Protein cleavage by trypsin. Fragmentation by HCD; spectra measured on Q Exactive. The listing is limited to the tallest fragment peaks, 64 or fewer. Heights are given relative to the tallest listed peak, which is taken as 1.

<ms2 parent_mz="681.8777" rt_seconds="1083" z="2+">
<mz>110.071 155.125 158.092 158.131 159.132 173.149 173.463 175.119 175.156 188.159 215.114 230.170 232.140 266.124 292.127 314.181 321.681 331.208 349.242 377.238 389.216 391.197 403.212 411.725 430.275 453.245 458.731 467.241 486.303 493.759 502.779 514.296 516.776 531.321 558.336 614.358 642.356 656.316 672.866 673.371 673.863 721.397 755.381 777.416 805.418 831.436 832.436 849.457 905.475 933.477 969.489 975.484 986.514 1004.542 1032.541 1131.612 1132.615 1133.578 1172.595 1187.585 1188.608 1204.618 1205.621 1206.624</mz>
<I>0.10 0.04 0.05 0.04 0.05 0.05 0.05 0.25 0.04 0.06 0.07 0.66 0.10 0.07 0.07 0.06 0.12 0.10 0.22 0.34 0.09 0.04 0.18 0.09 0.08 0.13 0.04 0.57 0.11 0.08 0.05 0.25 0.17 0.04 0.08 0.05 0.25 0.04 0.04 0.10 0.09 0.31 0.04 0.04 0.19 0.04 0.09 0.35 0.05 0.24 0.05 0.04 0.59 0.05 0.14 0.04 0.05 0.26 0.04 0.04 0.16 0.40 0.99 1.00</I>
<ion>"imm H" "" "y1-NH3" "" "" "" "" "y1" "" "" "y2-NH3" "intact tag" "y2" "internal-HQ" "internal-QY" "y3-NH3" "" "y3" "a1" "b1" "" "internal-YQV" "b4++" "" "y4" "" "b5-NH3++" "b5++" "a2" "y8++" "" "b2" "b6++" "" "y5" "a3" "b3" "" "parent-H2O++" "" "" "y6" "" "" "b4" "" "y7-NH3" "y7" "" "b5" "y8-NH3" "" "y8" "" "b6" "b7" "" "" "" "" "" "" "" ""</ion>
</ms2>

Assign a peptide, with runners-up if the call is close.
1. [TMT6plex]-FHQYQVVGR (firm)

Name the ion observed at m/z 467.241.
Ion: b5++. m/z: 467.241. Corresponds to the first 5 residues (FHQYQ), charge 2+.